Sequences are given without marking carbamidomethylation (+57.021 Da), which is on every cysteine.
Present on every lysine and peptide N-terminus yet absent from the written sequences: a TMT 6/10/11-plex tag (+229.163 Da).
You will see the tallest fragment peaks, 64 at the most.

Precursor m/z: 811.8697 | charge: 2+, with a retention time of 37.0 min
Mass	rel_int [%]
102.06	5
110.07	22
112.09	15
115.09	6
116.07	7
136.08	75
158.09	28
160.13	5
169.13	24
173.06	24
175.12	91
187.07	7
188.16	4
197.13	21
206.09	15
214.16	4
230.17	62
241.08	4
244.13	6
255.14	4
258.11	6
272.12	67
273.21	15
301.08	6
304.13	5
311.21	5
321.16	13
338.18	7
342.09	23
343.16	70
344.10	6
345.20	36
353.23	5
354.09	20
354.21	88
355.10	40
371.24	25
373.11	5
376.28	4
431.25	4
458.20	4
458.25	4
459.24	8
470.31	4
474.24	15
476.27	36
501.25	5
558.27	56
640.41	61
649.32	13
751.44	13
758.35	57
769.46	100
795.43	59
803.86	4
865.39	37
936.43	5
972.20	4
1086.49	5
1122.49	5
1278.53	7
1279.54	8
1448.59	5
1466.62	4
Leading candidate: DNW(kyn)TDAEGYYR
Probability: 0.90
Close rivals: none close
Chemical formula: C68[13C]4H100N17[15N]O25 | Calculated monoisotopic mass: 1621.7212 Da | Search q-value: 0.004 | Measured neutral mass: 1621.725 Da
Annotation:
102.06 imm(E)
112.09 imm(R-NH3)
136.08 imm(Y)
158.09 y(1)-NH3
175.12 y(1)
230.17 cleaved tag
258.11 internal AEG
321.16 y(2)-NH3
338.18 y(2)
345.20 b(1)
431.25 a(2)
459.24 b(2)
501.25 y(3)
558.27 y(4)
649.32 b(3)
758.35 y(6)
865.39 b(5)
936.43 b(6)
1122.49 b(8)
1278.53 y(10)
1279.54 y(10) M+1

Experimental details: Sample: Mus musculus. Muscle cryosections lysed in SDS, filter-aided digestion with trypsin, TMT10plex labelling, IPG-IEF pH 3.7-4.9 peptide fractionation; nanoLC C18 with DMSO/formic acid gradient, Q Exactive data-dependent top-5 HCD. Sample conditions: strain: C57BL/6 background; material: tibialis anterior muscle; health: mixed: healthy and Duchenne muscular dystrophy models; multiplexed genotypes: wild type, mdx, mdx52 (3 mice each); fraction: IEF fraction 11. The protease used was trypsin. Instrument and fragmentation method: Q Exactive, HCD.